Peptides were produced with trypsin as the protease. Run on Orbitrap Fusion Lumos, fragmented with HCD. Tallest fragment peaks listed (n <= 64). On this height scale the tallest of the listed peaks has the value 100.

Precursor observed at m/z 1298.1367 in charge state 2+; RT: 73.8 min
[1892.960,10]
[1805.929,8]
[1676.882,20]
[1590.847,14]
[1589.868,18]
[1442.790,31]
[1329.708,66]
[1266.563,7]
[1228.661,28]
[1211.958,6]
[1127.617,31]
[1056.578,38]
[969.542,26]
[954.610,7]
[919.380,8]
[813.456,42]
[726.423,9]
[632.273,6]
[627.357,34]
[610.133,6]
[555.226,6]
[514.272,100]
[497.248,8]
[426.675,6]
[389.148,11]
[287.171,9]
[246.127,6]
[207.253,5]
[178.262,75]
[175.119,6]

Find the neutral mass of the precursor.
The expression (m/z − 1.00728) × 2 evaluates to 2594.259 Da.

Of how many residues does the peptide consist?
25 residues.

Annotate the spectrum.
y1 175.12; internal-C(+57.02)ID 389.15; y4-NH3 497.25; y4 514.27; y5 627.36; y6 726.42; y7 813.46; b9 919.38; y9 969.54; y10 1056.58; y11 1127.62; y12 1228.66; b12 1266.56; y13 1329.71; y14 1442.79; y15 1589.87; y16 1676.88; y17 1805.93; y18 1892.96

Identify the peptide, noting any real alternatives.
ASGVC(+57.02)IDSESFLTTASGVSVLPQNR
Posterior probability: 0.99

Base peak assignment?
The signal at m/z 514.272 corresponds to y4, namely the last 4 residues (PQNR), charge 1+.

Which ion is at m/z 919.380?
m/z 919.380 represents b9, namely the first 9 residues (ASGVCIDSE), charge 1+.

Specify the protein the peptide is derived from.
Secernin 1 (A0A096MSI2, Papio anubis), residues 328 to 352; the same sequence is also encoded elsewhere (other genes: 2).

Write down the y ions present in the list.
y1, y4, y5, y6, y7, y9, y10, y11, y12, y13, y14, y15, y16, y17 and y18.